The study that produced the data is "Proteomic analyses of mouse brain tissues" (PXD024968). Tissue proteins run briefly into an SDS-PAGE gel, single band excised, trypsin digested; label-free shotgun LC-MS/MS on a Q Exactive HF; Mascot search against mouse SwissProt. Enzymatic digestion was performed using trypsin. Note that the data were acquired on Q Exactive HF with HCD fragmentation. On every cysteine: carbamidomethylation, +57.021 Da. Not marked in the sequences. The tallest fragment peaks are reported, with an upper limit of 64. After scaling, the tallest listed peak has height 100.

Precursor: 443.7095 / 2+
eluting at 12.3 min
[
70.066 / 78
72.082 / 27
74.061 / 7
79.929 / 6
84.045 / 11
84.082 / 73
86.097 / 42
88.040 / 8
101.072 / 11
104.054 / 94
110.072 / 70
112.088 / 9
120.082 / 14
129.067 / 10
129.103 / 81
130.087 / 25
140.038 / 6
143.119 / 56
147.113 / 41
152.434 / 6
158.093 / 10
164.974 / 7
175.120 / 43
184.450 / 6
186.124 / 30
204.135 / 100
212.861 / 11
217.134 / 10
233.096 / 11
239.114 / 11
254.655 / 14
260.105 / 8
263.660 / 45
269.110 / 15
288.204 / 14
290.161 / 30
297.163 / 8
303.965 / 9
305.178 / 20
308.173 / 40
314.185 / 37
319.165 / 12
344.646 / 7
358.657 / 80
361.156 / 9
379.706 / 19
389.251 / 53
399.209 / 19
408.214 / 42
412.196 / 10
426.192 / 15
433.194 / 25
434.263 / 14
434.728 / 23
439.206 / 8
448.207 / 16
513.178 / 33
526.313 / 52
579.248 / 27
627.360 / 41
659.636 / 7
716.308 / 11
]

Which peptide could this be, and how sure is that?
GLHMEDGK
How sure: confident

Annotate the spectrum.
84.045 = imm E-H2O, 84.082 = imm K-NH3, 86.097 = imm L/I, 88.040 = imm D, 104.054 = imm M, 110.072 = imm H, 129.103 = y1-H2O, 130.087 = y1-NH3, 143.119 = a2, 147.113 = y1, 186.124 = y2-H2O, 204.135 = y2, 290.161 = b3-H2O, 308.173 = b3, 319.165 = y3, 358.657 = y6++, 448.207 = y4, 513.178 = int HMED, 579.248 = y5, 716.308 = y6

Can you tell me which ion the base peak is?
The peak at m/z 204.135 is assigned to y2, which represents the last 2 residues (GK), charge 1+.

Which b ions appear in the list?
b3.

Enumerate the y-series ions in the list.
y1, y2, y3, y4, y5 and y6.